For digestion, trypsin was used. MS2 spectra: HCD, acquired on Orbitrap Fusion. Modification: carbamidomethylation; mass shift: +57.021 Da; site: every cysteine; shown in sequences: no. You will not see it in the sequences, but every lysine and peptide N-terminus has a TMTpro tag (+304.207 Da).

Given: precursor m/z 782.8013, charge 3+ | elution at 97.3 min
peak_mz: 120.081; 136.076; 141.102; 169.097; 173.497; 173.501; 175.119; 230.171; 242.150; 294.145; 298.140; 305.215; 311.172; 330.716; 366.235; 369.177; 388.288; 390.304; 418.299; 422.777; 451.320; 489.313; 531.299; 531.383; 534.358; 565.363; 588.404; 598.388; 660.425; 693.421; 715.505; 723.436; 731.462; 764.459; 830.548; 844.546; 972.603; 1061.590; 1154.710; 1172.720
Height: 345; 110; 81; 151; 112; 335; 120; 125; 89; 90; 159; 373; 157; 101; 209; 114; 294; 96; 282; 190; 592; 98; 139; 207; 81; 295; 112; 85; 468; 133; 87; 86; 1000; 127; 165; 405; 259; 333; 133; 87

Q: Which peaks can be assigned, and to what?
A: 451.320 = y1, 565.363 = y2, 693.421 = y3, 764.459 = y4, 1061.590 = y7, 531.299 = y7(2+), 418.299 = b1, 531.383 = b2, 660.425 = b3, 731.462 = b4, 844.546 = b5, 972.603 = b6, 1172.720 = b8, 1154.710 = b8-H2O, 390.304 = a1, 141.102 = int PA-CO, 169.097 = int PA, 242.150 = int LQ, 298.140 = int PAE, 369.177 = int PAEA, 305.215 = tag ion

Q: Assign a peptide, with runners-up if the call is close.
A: LLEALQLSLPAEAQNK
How sure: confident